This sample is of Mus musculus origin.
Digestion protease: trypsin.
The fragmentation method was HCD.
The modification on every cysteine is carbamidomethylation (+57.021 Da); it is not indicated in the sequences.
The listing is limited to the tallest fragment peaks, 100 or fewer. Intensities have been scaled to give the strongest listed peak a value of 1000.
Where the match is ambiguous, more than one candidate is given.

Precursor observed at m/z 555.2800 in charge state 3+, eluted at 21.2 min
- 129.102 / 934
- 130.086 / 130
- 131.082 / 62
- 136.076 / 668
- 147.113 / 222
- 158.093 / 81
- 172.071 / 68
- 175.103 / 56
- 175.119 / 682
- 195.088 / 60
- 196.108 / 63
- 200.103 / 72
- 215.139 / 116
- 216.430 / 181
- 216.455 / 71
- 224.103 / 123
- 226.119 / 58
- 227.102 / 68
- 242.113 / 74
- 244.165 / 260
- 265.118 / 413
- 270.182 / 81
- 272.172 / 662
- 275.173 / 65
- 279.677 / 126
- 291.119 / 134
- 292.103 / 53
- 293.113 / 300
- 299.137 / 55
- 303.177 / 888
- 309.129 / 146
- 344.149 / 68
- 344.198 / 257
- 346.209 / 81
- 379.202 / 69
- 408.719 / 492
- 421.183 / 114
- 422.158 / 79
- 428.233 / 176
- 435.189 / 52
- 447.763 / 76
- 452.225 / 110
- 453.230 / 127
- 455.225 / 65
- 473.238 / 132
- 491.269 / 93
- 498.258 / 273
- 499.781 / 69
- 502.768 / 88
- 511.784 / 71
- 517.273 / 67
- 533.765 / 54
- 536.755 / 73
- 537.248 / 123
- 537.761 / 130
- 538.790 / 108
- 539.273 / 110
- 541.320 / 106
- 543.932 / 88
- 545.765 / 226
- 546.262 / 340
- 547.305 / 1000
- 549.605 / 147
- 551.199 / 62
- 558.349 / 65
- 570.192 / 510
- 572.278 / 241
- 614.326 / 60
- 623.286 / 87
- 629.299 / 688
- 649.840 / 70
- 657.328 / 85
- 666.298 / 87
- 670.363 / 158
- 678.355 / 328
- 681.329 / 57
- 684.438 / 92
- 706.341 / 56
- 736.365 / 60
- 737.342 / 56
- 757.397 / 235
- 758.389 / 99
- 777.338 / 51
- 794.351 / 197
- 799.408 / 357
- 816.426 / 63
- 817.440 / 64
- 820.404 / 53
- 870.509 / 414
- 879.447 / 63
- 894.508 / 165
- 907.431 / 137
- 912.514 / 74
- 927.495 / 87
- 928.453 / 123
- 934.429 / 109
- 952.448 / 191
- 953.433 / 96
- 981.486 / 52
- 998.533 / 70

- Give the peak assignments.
  y1: 175.119
y2: 303.177
y5: 572.278
y6: 629.299
y7: 757.397
y7 2+: 379.202
y9: 927.495
y10: 998.533
y10 2+: 499.781
y13 2+: 614.326
y14 2+: 649.840
y15 2+: 678.355
y16 3+: 498.258
b2: 172.071
b3: 309.129
b8: 666.298
b9: 737.342
b10: 794.351
b11: 907.431
b16 2+: 681.329
y1-NH3: 158.093
y10-NH3 2+: 491.269
b3-H2O: 291.119
b3-NH3: 292.103
b10-NH3: 777.338
b17-H2O 2+: 736.365
a11: 879.447
prec-NH3 3+: 549.605
int(GAA): 200.103

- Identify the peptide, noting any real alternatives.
  NGHGAASAAGLKGPGDQR
Probability: 0.99